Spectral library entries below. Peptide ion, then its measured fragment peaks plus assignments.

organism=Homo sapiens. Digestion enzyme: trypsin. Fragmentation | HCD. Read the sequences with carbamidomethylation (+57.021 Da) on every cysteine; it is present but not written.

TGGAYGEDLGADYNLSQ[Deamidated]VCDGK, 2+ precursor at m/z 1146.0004
120.082 : 7
129.103 : 14 y1-H2O
133.044 : 20 immonium C(cam)
136.077 : 39 immonium Y
147.113 : 9 y1
159.078 : 16 b2
186.088 : 10 internal-GGA
186.125 : 8 y2-H2O
187.073 : 7 internal-GE
198.089 : 8 b3-H2O
204.136 : 49 y2
216.099 : 60 b3
221.093 : 9 internal-YG
232.077 : 23
242.115 : 8
259.142 : 26 a4
269.126 : 15 b4-H2O
287.136 : 58 b4
302.101 : 9 internal-GED
319.163 : 33 y3
321.159 : 7
324.103 : 12
325.084 : 7
333.124 : 7
334.141 : 12
342.114 : 59
349.152 : 11 internal-GGAY
350.136 : 11 internal-YGE
405.179 : 26
413.151 : 9
422.206 : 25 a5
432.191 : 23 b5-H2O
450.201 : 23 b5
461.175 : 7
465.165 : 25 internal-YGED
479.193 : 100 y4
481.191 : 10
489.212 : 20 b6-H2O
514.197 : 7
578.263 : 59 y5
618.255 : 19 b7-H2O
636.266 : 14 b7
661.270 : 11
689.303 : 8 y6-H2O
706.314 : 7
707.307 : 24 y6
733.281 : 19 b8-H2O
751.294 : 20 b8
793.353 : 9
794.340 : 62 y7
828.358 : 7
846.369 : 15 b9-H2O
864.379 : 13 b9
907.423 : 19 y8
1021.468 : 25 y9
1116.510 : 8
1184.533 : 20 y10
1299.561 : 28 y11
1370.592 : 13 y12
1371.601 : 14 y12 13C
1427.619 : 47 y13
1540.712 : 12 y14
1655.737 : 11 y15
1841.804 : 9 y17
Match probability: 99%

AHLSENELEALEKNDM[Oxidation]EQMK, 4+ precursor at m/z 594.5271
185.128 : 5 internal-AL
187.108 : 4
200.139 : 5
201.087 : 8 internal-EA
209.103 : 16 b2
215.139 : 8 internal-EL-CO
217.137 : 11
226.082 : 4 internal-EN-H2O
240.134 : 8
243.134 : 12 internal-EL
244.092 : 5 internal-EN
278.153 : 9 y2
314.171 : 8 internal-LEA
322.187 : 19 b3
326.656 : 4 b6++
355.070 : 6
356.070 : 7
357.067 : 5
360.159 : 8
373.659 : 6
382.663 : 8 b7-NH3++
391.177 : 10 b7++
406.211 : 4 y3
409.219 : 8 b4
416.204 : 5
425.208 : 6
514.260 : 5
520.232 : 8 y8++
535.255 : 4 y4
538.263 : 12 b5
575.746 : 8 y9-H2O++
584.752 : 16 y9++
585.298 : 11
586.802 : 4
609.296 : 5 y10-CH4SO++
641.294 : 24 y10++
644.813 : 15 y11-CH4SO++
652.304 : 31 b6
658.376 : 7
676.812 : 49 y11++
682.289 : 7 y5
698.381 : 6
700.330 : 8
709.334 : 16 y12-CH4SO++
732.328 : 23 y12-H2O++
741.334 : 50 y12++
753.351 : 7 a7
763.339 : 7 b7-H2O
764.322 : 9 b7-NH3
765.877 : 4 y13-CH4SO++
781.347 : 100 b7
797.314 : 5 y6
797.877 : 11 y13++
847.360 : 8 y7-CH4SO
877.407 : 4 b8-NH3
888.431 : 7
894.431 : 13 b8
911.360 : 18 y7
944.450 : 13
975.458 : 4 y8-CH4SO
1001.514 : 5
1039.454 : 8 y8
1088.550 : 4
1168.499 : 6 y9
Match probability: 99%

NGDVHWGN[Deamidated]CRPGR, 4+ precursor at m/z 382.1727
110.025 : 5
110.072 : 41 immonium H
127.051 : 3
129.103 : 3
130.066 : 16
159.092 : 12 immonium W
166.062 : 11
170.061 : 4
175.119 : 15 y1
220.108 : 4
225.051 : 11
232.140 : 4 y2
237.136 : 18 internal-VH
239.089 : 4
239.163 : 5
243.151 : 4 y4++
250.990 : 3
253.046 : 10
253.142 : 6
258.052 : 3
275.082 : 4
275.126 : 5
312.125 : 5
317.193 : 12
323.171 : 3 y5++
323.660 : 21
329.193 : 53 y3
356.159 : 3
356.410 : 11
373.661 : 6
373.915 : 4
380.187 : 5
387.174 : 4
400.678 : 5 y7-NH3++
408.193 : 6
409.192 : 51 y7++
410.725 : 6
413.866 : 29 y10+++
417.189 : 5
426.534 : 3
430.279 : 12
439.174 : 5
440.231 : 5
440.860 : 4
452.210 : 17 y11+++
458.239 : 4
471.216 : 6 y12+++
473.230 : 35
479.255 : 46
483.875 : 16
485.208 : 3
489.179 : 3
494.221 : 3
494.723 : 3
497.882 : 6
498.209 : 4
499.629 : 3
502.232 : 100 y8++
535.797 : 6
570.762 : 21 y9++
683.383 : 4
796.343 : 3
803.786 : 3
1222.074 : 5
Match probability: 99%